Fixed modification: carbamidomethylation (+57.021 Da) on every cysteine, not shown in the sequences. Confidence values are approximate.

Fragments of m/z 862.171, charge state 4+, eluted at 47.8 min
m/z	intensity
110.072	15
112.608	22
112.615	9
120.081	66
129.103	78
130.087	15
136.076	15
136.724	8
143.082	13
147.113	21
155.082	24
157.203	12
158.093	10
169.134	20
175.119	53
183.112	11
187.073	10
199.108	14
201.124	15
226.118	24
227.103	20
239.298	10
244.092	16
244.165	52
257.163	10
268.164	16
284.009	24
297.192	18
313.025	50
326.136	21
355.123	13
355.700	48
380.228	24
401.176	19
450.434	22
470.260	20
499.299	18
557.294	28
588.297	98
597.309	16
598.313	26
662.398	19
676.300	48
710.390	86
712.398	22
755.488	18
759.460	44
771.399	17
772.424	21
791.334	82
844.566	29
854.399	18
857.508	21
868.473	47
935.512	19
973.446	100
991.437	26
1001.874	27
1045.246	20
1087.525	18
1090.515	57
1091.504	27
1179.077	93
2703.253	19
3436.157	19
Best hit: REDFQDISVPVQEDELSKVEESSEISPEPK (good)
Intensity explained: 32%
Bonds covered: 9 of 29
Protein's organism: Homo sapiens
Fragment matches:
immonium F: 120.08
y1-18: 129.10
y1-17: 130.09
y1: 147.11
y2: 244.17
b3: 401.18
y4: 470.26
y5: 557.29
b5: 676.30
b6: 791.33
b8-18: 973.45
b8: 991.44
b9: 1090.52

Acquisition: The sample was obtained from Homo sapiens. Cleavage enzyme: trypsin. The experiment used HCD for fragmentation.